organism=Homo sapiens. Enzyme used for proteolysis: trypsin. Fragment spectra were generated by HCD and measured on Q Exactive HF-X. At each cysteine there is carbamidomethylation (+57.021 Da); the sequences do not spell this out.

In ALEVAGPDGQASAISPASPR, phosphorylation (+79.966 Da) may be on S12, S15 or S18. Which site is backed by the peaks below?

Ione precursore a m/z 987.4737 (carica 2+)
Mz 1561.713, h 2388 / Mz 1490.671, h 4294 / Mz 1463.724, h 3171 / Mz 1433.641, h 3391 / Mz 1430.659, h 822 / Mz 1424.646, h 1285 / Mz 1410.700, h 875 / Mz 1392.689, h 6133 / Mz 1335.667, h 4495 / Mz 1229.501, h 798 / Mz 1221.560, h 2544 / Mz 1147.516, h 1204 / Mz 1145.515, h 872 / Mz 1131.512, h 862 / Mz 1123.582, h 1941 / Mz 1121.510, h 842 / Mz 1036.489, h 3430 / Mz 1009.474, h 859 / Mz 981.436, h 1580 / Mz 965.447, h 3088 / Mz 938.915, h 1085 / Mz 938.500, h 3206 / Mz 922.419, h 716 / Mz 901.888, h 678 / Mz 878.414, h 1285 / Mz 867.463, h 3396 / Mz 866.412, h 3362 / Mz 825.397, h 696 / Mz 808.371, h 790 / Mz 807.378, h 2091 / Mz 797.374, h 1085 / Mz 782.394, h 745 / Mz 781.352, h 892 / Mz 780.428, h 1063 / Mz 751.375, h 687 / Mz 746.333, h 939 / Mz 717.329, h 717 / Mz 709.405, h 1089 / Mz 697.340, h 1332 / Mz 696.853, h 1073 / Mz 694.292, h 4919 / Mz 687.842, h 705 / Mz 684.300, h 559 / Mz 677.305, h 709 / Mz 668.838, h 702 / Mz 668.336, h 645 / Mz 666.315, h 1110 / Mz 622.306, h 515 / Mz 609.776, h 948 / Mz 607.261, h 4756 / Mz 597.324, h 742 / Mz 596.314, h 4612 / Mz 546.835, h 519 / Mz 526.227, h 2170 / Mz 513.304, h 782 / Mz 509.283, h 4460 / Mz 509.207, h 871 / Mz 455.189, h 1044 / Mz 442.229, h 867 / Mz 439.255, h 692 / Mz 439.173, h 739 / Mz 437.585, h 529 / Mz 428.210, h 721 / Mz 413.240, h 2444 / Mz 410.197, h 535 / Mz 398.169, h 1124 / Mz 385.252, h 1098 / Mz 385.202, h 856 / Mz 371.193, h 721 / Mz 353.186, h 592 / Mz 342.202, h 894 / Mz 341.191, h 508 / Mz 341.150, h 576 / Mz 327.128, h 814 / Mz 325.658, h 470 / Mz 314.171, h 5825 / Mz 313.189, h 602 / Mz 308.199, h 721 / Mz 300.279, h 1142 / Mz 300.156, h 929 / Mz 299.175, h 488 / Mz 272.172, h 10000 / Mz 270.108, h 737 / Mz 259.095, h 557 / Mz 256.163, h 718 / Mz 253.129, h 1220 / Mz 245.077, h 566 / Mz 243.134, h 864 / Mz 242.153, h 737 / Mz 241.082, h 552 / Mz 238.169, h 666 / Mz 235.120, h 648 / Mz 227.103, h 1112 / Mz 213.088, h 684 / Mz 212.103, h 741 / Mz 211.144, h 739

What is seen for y3 at 439.173 and y5 at 607.261 fits S18 and does not fit S15. y5 at 607.261, y6 at 694.292 and y7 at 807.378 can be explained by S18 but not by S12. The modification is placed on S18, which gives ALEVAGPDGQASAISPAS[Phospho]PR.

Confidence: 0.99
What each peak is:
y2: 272.172
y15-98: 1392.689
b3: 314.171
y6: 694.292
y5: 607.261
y6-98: 596.314
y14-98: 1335.667
y5-98: 509.283
y15: 1490.671
y10: 1036.489
y9-98: 867.463
y14: 1433.641
y16-98: 1463.724
y9: 965.447
y12: 1221.560
b4: 413.240
y16: 1561.713
y7: 807.378
y12-98: 1123.582
y8: 878.414
y11-17: 1147.516
int PDGQ: 398.169
y7-98: 709.405
y15-98(2+): 696.853
y8-98: 780.428
int EVA: 300.156
int LEV: 342.202
y16(2+): 781.352
int LE: 243.134
int GPDG: 327.128
y3: 439.173
int GPD: 270.108
y14(2+): 717.329
y14-98(2+) 13C: 668.838
int PD: 213.088
y14-98(2+): 668.336
y3-98: 341.191